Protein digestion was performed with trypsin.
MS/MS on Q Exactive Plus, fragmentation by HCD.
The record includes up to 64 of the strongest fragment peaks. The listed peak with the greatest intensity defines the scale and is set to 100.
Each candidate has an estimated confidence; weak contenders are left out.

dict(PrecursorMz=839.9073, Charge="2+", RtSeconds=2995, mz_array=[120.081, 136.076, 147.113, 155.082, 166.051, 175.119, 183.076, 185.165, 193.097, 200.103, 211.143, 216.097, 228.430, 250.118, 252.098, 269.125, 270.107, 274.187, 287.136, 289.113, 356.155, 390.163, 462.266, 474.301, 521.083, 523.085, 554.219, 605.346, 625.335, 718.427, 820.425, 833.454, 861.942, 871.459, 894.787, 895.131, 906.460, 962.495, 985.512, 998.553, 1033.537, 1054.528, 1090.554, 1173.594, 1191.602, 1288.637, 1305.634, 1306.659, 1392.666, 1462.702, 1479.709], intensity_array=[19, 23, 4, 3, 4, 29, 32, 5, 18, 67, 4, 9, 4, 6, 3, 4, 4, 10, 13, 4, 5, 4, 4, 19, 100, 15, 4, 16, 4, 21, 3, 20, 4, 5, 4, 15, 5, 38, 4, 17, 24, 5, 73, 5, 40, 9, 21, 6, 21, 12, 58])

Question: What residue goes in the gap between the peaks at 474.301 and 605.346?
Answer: With a residue mass of 131.040, methionine (M) matches the gap of 131.045.

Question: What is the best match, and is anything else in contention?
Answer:
1) AQSSNTGAEDLMSLVR (prob. 99%)

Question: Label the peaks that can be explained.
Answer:
y1 +R 175.119
y2 +V 274.187
y4 +SL 474.301
y5 +M 605.346
y6 +L 718.427
y7 +D 833.454
y8 +E 962.495
y9 +A 1033.537
y10 +G 1090.554
y11 +T 1191.602
y12 +N 1305.634
y13 +S 1392.666
y14 +S 1479.709
b2 +AQ 200.103
b3 +S 287.136
y11-18 1173.594
b2-17 183.076
b3-18 269.125
b3-17 270.107
b4-18 356.155
QS internal 216.097
SSN internal 289.113
SSNT internal 390.163

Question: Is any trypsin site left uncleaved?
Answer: None present.

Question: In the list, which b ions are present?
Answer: b2 and b3.